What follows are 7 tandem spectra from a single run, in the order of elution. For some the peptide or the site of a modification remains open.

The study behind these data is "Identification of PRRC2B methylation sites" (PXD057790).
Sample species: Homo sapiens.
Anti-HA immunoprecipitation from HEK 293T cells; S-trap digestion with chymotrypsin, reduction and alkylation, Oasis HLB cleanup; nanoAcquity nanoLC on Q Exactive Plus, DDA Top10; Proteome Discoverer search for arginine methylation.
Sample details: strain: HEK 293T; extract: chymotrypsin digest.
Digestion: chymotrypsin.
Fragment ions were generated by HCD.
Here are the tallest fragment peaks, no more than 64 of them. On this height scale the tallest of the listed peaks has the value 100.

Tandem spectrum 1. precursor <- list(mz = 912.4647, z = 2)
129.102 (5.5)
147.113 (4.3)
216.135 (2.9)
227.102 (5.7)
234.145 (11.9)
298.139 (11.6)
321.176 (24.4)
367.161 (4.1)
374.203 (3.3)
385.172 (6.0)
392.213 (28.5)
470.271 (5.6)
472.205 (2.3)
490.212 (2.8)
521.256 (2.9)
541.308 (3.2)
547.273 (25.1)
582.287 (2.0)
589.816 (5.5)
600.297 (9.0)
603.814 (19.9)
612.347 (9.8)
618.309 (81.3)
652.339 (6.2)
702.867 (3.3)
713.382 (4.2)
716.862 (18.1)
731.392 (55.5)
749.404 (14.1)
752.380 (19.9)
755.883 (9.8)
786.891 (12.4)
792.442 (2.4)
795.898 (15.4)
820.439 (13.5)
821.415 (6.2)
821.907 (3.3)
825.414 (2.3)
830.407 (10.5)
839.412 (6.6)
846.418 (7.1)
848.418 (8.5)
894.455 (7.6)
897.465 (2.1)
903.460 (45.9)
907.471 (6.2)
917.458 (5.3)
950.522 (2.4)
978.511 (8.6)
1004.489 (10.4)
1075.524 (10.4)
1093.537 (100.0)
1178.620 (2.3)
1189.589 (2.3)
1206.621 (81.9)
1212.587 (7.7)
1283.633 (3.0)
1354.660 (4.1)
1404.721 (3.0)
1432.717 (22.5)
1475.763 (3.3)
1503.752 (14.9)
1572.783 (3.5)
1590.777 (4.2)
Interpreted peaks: 129.10 y1-H2O, 147.11 y1, 216.14 y2-H2O, 227.10 PE internal, 234.15 y2, 298.14 PEA internal, 321.18 y3, 374.20 y4-H2O, 385.17 PEAS internal, 392.21 y4, 470.27 b4, 472.21 PEASS internal, 521.26 y5, 541.31 b5, 547.27 b11 2+, 600.30 y6-H2O, 603.81 b12 2+, 612.35 b6, 618.31 y6, 652.34 b13 2+, 713.38 y7-H2O, 716.86 b14 2+, 731.39 y7, 749.40 b7, 752.38 b15 2+, 755.88 y15 2+, 786.89 b16-H2O 2+, 792.44 a8, 795.90 b16 2+, 820.44 b8, 830.41 b17-H2O 2+, 839.41 b17 2+, 846.42 y8, 903.46 precursor-H2O 2+, 907.47 b9, 917.46 y9, 950.52 a10, 978.51 b10, 1004.49 y10, 1075.52 y11, 1093.54 b11, 1178.62 a12, 1189.59 b12-NH3, 1206.62 b12, 1212.59 y12, 1354.66 y14, 1404.72 a14, 1432.72 b14, 1475.76 a15, 1503.75 b15, 1572.78 b16-H2O, 1590.78 b16
Match: ALERAAHASADLPEASSK (almost certain, 99%)
Chemical formula: C76H126N24O28 | Calculated mass: 1822.9173 Da | Precursor error: -1.4 ppm | Termini: one end was not made by the enzyme

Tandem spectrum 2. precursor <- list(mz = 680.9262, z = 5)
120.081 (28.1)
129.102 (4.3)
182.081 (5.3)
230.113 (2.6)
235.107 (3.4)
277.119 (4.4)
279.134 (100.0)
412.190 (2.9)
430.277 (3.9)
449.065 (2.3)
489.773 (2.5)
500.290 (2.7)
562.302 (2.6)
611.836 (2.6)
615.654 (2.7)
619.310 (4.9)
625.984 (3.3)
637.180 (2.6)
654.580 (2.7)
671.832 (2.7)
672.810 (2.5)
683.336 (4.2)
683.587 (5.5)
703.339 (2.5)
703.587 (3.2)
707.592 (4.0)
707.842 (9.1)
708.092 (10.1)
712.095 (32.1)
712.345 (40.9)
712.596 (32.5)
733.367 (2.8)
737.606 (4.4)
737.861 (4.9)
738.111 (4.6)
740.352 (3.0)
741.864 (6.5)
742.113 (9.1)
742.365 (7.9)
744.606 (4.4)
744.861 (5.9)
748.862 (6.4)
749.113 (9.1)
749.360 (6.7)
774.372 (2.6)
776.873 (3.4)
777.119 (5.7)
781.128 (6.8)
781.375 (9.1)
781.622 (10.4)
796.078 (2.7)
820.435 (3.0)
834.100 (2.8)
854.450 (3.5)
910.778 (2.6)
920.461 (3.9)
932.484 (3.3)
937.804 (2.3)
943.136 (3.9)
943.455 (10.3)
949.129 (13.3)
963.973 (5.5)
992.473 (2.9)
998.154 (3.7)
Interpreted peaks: 120.08 imm F, 182.08 y1, 230.11 a2, 279.13 y2, 562.30 b10 2+, 611.84 b11 2+, 615.65 b17 3+, 796.08 b22 3+, 834.10 b23 3+, 854.45 b16 2+, 910.78 b25 3+, 949.13 b26 3+, 998.15 b27 3+
Match: EQRPKGQGNKVQNGSVHQKDGLNDDDFEPY picked at isotope +1 (highly likely, 90%)
Chemical formula: C143H219N45O52 | Calculated mass: 3398.5876 Da

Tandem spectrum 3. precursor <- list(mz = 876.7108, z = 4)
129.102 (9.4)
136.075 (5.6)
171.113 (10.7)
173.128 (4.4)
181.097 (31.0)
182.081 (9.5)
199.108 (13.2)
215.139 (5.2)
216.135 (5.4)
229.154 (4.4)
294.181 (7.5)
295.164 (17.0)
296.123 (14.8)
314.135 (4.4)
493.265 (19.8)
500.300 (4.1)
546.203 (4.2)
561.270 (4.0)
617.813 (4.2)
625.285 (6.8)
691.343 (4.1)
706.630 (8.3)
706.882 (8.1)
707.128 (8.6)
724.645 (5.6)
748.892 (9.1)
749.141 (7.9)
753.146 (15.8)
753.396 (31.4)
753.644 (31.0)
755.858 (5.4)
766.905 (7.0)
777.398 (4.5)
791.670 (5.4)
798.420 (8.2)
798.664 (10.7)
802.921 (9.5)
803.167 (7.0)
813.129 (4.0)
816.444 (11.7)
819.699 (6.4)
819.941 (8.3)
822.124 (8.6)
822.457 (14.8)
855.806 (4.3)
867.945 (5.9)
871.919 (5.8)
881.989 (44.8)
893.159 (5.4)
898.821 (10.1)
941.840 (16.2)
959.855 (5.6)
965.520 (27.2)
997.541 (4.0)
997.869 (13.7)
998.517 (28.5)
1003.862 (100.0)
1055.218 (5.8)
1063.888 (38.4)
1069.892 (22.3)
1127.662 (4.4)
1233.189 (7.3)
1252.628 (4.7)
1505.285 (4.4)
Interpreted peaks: 136.08 imm Y, 173.13 a2, 182.08 y1, 295.16 y2, 296.12 DPT-H2O internal, 314.14 DPT internal, 493.27 y4, 500.30 b10 2+, 822.12 b24 3+, 822.46 b24 3+ iso1, 855.81 b25 3+, 898.82 b26 3+, 941.84 b27 3+, 965.52 b28 3+, 1003.86 b29 3+, 1069.89 b31 3+, 1505.29 b29 2+
Match: SLSKGKGNKVSAEKVNKTHSVNGITEEADPTIY picked at isotope +2 (more likely than not, 80%); SLSKGKGNKVSAEKVNKTHSVN(+0.98)GITEEADPTIY picked at isotope +1 (less likely, 10%)
The 1 Da shift has two readings: isotope or deamidation.

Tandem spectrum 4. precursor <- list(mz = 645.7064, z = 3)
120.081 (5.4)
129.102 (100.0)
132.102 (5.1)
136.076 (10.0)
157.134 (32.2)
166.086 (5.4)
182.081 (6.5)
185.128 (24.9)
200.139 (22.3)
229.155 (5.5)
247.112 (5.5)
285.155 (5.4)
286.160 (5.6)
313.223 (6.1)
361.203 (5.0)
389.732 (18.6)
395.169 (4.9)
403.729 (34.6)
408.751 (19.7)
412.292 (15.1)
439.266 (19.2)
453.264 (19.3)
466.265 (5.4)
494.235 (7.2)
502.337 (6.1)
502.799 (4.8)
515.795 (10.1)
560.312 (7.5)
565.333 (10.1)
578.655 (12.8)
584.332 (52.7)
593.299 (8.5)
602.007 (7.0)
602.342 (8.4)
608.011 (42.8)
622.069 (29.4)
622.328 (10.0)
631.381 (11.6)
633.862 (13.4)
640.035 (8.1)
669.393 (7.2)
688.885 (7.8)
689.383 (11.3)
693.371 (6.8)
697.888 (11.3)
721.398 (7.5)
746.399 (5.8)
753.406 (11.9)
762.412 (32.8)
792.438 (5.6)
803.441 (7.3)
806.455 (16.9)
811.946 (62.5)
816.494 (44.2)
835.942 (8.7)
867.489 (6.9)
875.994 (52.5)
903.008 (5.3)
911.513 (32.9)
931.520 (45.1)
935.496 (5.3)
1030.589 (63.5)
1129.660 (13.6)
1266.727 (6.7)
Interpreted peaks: 132.10 y1, 157.13 a2, 185.13 b2, 200.14 AK internal, 313.22 b3, 395.17 EQH internal, 403.73 b7 2+, 408.75 y7 2+, 412.29 b4, 453.26 b8 2+, 466.27 y8 2+, 494.24 VEQH internal, 502.34 y4, 502.80 b9 2+, 515.80 y9 2+, 560.31 b10 2+, 565.33 y10 2+, 584.33 y15 3+, 608.01 y16 3+, 631.38 y5, 633.86 y11 2+, 640.04 precursor-NH3 3+, 669.39 b6, 688.89 y12-H2O 2+, 689.38 y12-NH3 2+, 697.89 y12 2+, 753.41 y13-H2O 2+, 762.41 y13 2+, 803.44 y14-NH3 2+, 806.46 b7, 811.95 y14 2+, 816.49 y7, 867.49 y15-NH3 2+, 875.99 y15 2+, 903.01 y16-NH3 2+, 911.51 y16 2+, 931.52 y8, 1030.59 y9, 1129.66 y10, 1266.73 y11
Match: IAKVEQHVVDGKERTLL (almost certain, 99%)
Chemical formula: C85H147N25O26 | Calculated mass: 1934.0949 Da | Precursor error: +1.3 ppm | Termini: one end was not made by the enzyme

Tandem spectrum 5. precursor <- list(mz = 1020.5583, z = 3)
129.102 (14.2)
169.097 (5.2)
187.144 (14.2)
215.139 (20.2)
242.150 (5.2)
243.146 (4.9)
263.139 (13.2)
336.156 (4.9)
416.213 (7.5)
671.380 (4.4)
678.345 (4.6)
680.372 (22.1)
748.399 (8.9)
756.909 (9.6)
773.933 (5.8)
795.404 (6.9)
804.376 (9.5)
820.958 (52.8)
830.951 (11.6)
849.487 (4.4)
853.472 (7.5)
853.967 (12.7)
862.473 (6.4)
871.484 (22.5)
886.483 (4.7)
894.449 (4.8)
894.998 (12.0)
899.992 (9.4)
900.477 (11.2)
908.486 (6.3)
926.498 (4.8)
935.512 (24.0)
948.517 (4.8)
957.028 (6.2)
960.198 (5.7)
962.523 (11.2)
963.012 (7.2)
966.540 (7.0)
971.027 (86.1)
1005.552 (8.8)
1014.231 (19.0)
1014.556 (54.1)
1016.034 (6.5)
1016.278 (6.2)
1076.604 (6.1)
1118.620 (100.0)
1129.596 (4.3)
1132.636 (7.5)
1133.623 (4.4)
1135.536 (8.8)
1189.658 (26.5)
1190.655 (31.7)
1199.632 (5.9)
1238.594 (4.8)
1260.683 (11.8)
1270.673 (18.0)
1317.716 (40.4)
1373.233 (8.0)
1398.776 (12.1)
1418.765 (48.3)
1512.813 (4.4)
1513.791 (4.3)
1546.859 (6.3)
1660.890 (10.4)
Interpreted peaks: 169.10 AP internal, 187.14 a2, 215.14 b2, 243.15 KN internal, 680.37 y6, 748.40 b14-NH3 2+, 756.91 b14 2+, 773.93 y15 2+, 795.40 y7, 820.96 b15 2+, 830.95 y16 2+, 862.47 b16-H2O 2+, 871.48 b16 2+, 886.48 y17-NH3 2+, 895.00 y17 2+, 899.99 b17 2+, 908.49 y8, 926.50 b18-H2O 2+, 935.51 b18 2+, 957.03 y19-H2O 2+, 962.52 b19-NH3 2+, 971.03 b19 2+, 1014.23 precursor-H2O 3+, 1014.56 b9, 1118.62 y10, 1132.64 b22 2+, 1189.66 y11, 1190.66 y11 iso1, 1199.63 b11, 1260.68 y12, 1270.67 b12, 1317.72 y13, 1373.23 y26 2+, 1398.78 b13, 1418.77 y14, 1512.81 b14, 1546.86 y15, 1660.89 y16
Match: TLVSEQTRVNAAKNKTGAAPIIDVVRSGY picked at isotope +1 (almost certain, 99%)
Chemical formula: C132H224N40O43 | Calculated mass: 3057.6571 Da

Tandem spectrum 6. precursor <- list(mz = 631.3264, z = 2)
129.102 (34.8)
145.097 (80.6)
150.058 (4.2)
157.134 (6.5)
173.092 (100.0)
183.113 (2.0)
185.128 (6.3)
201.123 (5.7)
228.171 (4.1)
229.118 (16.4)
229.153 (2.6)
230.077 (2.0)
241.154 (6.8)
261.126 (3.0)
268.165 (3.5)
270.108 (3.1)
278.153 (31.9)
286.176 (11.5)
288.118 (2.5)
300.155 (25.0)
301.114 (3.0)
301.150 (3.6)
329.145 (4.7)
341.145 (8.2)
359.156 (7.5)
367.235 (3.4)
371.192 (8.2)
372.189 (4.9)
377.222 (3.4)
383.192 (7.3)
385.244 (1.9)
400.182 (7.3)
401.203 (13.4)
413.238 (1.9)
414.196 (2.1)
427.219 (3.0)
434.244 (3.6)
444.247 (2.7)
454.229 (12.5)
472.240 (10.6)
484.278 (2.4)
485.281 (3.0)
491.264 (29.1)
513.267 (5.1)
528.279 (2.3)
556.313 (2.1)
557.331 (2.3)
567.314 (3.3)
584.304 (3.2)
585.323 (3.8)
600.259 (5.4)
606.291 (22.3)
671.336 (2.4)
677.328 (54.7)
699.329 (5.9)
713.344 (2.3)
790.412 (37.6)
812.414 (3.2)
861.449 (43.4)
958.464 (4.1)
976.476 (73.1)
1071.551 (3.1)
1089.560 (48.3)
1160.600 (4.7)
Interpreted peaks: 145.10 a2, 150.06 y1, 157.13 AL-CO internal, 173.09 b2, 185.13 AL internal, 201.12 LD-CO internal, 228.17 VK internal, 229.12 LD internal, 230.08 DGG internal, 261.13 y2-NH3, 268.17 b3-H2O, 278.15 y2, 286.18 b3, 300.16 ALD internal, 301.11 ADGG internal, 329.15 DGGV internal, 371.19 ALDA internal, 377.22 y3, 383.19 b4-H2O, 401.20 b4, 413.24 LDAL internal, 434.24 y4, 444.25 a5, 454.23 b5-H2O, 472.24 b5, 491.26 y5, 557.33 a6, 567.31 b6-H2O, 585.32 b6, 606.29 y6, 677.33 y7, 790.41 y8, 861.45 y9, 958.46 y10-H2O, 976.48 y10, 1071.55 y11-H2O, 1089.56 y11, 1160.60 y12
Match: TALDALADGGVKM (almost certain, 99%)
Chemical formula: C53H92N14O19S | Calculated mass: 1260.6384 Da | Precursor error: -0.1 ppm | Termini: one end was not made by the enzyme

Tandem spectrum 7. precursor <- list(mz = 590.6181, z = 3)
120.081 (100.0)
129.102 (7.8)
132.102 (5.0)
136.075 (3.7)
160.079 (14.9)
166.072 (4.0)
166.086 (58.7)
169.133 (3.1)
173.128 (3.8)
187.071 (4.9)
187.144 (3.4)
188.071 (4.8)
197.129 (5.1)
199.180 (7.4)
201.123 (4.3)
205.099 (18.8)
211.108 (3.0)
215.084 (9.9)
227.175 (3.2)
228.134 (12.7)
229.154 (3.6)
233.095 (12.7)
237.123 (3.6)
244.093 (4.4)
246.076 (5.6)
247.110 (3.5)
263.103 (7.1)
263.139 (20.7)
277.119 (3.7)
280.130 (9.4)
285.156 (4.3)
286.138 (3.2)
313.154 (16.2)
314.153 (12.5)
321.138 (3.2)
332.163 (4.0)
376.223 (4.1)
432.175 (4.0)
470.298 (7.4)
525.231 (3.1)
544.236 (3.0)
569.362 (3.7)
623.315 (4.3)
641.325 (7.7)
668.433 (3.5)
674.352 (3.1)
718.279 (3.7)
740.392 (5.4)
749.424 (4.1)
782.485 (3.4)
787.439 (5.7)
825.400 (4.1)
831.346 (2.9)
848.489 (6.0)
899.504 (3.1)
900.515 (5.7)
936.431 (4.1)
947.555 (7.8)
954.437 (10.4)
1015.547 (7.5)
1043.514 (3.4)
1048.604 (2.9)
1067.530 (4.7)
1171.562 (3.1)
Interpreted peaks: 120.08 imm F, 166.09 y1, 187.07 GE internal, 211.11 b2-NH3, 228.13 b2, 244.09 DQ internal, 277.12 EF internal, 285.16 b3, 286.14 EGV internal, 313.15 y2, 432.18 STDQ internal, 623.32 b7-H2O, 641.33 b7, 740.39 b8, 1171.56 b12
Match: VQGLGEGVSTDQVGEFF picked at isotope +1 (almost certain, 99%)
Chemical formula: C78H117N19O28 | Calculated mass: 1767.8315 Da